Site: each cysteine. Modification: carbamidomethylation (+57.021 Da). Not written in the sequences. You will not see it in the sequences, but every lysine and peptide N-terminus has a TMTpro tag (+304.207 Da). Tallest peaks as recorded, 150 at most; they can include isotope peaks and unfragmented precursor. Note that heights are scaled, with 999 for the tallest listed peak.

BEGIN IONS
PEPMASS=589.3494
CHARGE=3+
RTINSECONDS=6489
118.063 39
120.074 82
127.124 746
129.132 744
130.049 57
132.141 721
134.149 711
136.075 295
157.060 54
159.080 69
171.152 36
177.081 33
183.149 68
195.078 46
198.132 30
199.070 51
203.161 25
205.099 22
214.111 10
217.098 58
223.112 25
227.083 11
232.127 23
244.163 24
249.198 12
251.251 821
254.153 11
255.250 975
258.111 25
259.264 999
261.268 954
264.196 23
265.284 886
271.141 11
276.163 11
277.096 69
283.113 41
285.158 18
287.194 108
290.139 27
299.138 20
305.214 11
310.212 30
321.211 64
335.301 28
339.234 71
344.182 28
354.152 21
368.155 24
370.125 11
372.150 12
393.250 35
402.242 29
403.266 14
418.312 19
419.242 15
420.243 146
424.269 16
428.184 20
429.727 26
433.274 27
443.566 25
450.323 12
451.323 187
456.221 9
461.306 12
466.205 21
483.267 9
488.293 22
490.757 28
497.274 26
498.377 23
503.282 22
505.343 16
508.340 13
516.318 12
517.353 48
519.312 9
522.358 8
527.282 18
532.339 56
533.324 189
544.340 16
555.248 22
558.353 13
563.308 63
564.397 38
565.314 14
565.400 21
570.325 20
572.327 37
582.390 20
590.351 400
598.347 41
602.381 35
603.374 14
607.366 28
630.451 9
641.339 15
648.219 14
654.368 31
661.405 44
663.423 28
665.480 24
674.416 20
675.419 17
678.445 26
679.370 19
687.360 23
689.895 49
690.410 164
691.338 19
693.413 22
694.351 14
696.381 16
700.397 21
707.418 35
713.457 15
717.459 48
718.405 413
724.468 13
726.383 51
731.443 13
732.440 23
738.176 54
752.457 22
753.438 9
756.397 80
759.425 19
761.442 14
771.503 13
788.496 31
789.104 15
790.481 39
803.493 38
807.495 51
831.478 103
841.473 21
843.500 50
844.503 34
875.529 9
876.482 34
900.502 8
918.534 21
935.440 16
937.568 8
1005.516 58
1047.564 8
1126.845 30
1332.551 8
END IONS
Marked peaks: 451.323 [y1], 564.397 [y2], 678.445 [y3], 807.495 [y4], 420.243 [b1], 533.324 [b2], 718.405 [b4], 831.478 [b5], 918.534 [y5-NH3], 572.327 [b3-H2O], 700.397 [b4-H2O], 690.410 [a4], 803.493 [a5], 305.214 [tag ion], 127.124 [tag reporter], 129.132 [tag reporter], 132.141 [tag reporter], 134.149 [tag reporter], 565.400 [y2+i]
Call: DLGQLQENLK, 90%
Mods: only the fixed ones
Chemical formula: C65[13C]14H134N16[15N]4O24
Calculated mass: 1765.0231 Da
Error: +1.9 ppm
Residues whose order the peaks leave open: G3-Q4

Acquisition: Origin (species): Cricetulus griseus. The sample: run type: fraction series; strain: CHO-K1 GS; material: cells; extract: tryptic peptides, high pH reversed-phase fraction; fraction: fraction 2. The peptides come from proteins digested with trypsin. Source instrument: timsTOF Pro.